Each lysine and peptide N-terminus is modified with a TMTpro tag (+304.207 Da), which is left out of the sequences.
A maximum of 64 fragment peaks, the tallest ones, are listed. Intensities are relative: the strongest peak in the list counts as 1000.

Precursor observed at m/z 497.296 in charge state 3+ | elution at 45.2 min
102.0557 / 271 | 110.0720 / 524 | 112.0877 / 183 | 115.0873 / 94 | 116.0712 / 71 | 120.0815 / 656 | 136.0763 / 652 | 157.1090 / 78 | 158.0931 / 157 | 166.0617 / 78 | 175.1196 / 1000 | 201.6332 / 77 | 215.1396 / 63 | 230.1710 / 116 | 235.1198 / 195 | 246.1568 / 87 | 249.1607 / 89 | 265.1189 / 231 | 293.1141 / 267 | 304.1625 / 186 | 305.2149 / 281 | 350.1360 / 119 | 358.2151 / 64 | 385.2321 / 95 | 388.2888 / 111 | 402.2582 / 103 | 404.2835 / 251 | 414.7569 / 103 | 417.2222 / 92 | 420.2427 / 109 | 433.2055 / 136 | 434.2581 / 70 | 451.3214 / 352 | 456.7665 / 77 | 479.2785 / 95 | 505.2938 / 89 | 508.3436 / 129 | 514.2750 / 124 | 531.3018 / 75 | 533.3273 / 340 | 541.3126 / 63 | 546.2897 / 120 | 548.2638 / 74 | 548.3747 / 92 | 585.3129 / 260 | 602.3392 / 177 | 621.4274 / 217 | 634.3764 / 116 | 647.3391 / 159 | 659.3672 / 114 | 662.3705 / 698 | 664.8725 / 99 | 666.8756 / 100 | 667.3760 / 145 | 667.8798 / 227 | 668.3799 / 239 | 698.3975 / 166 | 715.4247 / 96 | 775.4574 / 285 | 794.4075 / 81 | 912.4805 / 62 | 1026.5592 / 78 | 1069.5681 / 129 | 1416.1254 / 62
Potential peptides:
#1 VEELLAEARR - confident
Chemical formula: C58[13C]7H113N17[15N]2O20 | Calculated mass: 1488.8585 Da | Explained intensity: 44% | Cleavages seen: 8 of 9 | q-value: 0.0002 | Protein: Galactokinase (Galk1, Q9R0N0) | Protein positions: 9-18 | Species: Mus musculus | Stretches of unproven order: A8-R9
Assigned peaks: imm. E (102.0557); imm. R-NH3 (112.0877); y1-H2O (157.1090); y1-NH3 (158.0931); y1 (175.1196); y3(2+) (201.6332); whole tag (305.2149); y6(2+) (358.2151); y3-NH3 (385.2321); y3 (402.2582); b1 (404.2835); y7(2+) (414.7569); y8(2+) (479.2785); y4-NH3 (514.2750); y4 (531.3018); b2 (533.3273); y5-NH3 (585.3129); y5 (602.3392); a3 (634.3764); b3 (662.3705); y6-NH3 (698.3975); y6 (715.4247); b4 (775.4574); y9-NH3 (1069.5681)

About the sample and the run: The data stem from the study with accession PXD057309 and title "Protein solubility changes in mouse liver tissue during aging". Sample source (organism): Mus musculus. Liver fractions run on short gels, in-gel trypsin digestion, TMT 18-plex labelling, pooled, basic pH reverse-phase offline fractionation, nano C18 acidic LC-MS/MS (90 min) in data-dependent HCD mode. Sample details: run type: fraction series; material: liver; fraction: 40. Digestion: trypsin. MS2 spectra: HCD, acquired on Orbitrap Exploris 480.